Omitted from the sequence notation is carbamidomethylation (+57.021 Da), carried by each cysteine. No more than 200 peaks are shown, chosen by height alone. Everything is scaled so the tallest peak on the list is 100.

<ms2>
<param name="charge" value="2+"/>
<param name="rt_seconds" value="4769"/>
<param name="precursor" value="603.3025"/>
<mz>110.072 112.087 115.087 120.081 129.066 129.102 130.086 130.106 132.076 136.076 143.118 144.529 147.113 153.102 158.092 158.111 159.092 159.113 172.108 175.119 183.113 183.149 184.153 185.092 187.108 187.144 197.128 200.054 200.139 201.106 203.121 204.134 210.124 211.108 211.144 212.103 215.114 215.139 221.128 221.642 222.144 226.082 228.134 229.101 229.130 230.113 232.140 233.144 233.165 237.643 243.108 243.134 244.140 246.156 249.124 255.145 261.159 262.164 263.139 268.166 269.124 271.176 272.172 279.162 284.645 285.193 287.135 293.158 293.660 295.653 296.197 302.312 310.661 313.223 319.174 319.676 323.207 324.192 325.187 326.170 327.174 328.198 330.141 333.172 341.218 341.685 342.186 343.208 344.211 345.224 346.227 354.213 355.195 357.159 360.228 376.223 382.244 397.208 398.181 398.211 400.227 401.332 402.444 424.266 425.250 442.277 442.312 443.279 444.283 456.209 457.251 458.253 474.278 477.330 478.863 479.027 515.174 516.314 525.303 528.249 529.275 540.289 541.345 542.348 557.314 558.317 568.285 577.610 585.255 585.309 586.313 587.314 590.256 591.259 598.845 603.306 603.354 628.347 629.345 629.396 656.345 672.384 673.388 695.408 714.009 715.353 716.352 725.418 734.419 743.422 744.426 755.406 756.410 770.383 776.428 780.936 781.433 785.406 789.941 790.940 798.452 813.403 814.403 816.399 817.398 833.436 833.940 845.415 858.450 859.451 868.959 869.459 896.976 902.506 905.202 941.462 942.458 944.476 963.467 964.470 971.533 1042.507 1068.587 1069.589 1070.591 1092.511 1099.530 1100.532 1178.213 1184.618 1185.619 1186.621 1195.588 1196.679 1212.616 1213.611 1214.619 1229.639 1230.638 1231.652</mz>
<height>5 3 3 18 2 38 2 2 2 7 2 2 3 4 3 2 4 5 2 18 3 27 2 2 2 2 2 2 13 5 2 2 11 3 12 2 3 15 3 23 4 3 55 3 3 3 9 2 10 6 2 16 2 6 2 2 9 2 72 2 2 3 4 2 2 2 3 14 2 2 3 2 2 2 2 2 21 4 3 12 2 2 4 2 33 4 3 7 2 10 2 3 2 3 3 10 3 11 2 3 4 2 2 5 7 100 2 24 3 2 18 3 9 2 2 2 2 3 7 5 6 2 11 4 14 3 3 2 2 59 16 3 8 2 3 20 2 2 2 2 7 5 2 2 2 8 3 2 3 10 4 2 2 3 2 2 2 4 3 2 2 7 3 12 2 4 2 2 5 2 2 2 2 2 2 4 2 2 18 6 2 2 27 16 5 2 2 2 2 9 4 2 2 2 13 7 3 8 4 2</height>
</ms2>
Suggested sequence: LEFTWEQPR - 90%
Monoisotopic mass: 1204.5877 Da; Precursor error: +2.3 ppm; Share of listed intensity explained: 11%; From protein: S-adenosylmethionine synthase (A0A0F7SXZ6); Species: Phaffia rhodozyma
Peaks accounted for: 112.087 imm. R-NH3; 120.081 imm. F; 158.092 y1-NH3; 159.092 imm. W; 175.119 y1; 215.139 a2; 243.134 b2; 244.140 b2 iso1; 255.145 y2-NH3; 272.172 y2; 400.227 y3; 529.275 y4; 715.353 y5; 716.352 y5 iso1; 816.399 y6; 817.398 y6 iso1; 963.467 y7; 964.470 y7 iso1; 1092.511 y8

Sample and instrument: Sample source (organism): Phaffia rhodozyma. Sample details: strain: CBS 6938; genotype: wild type; material: cells; time: 12 h culture; extract: K-ε-GG ubiquitin remnant peptide enrichment. The protease here was trypsin. Run on Q Exactive HF-X, fragmented with HCD.